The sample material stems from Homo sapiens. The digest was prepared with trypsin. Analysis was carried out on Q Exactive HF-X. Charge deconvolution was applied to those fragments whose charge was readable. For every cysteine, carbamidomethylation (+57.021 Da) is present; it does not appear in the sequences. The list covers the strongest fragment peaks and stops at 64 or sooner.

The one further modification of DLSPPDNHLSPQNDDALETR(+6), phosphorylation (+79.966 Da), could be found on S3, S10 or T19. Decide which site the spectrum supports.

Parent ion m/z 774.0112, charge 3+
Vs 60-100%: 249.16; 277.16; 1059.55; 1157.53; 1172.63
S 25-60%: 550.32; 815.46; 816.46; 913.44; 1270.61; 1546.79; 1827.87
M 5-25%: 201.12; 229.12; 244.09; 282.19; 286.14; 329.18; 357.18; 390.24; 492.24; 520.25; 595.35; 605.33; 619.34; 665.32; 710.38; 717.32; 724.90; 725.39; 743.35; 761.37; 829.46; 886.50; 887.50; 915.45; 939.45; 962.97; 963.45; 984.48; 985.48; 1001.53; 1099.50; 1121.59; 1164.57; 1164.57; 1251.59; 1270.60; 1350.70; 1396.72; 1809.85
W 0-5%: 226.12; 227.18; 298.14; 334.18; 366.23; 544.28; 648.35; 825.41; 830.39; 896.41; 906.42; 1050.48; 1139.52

The answer is S3, corresponding to DLS(ph)PPDNHLSPQNDDALETR(+6). It is S3, and not S10, that fits y17 2+ at 962.97, y11 at 1251.59 and y16 at 1827.87. With the modification on S3 there is a fit to y10 at 1164.57, y11 at 1251.59 and y16 at 1827.87; with it on T19 there is not.

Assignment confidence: high, 98%
Peak identities:
- y2, 282.19
- y5, 595.35
- y6, 710.38
- y7, 825.41
- y8, 939.45
- y10, 1164.57
- y11, 1251.59
- y16, 1827.87
- y17 2+, 962.97
- b2, 229.12
- y9-NH3, 1050.48
- y16-H2O, 1809.85
- b3-H3PO4, 298.14
- b5-H3PO4, 492.24
- b17-H3PO4 2+, 906.42
- a2, 201.12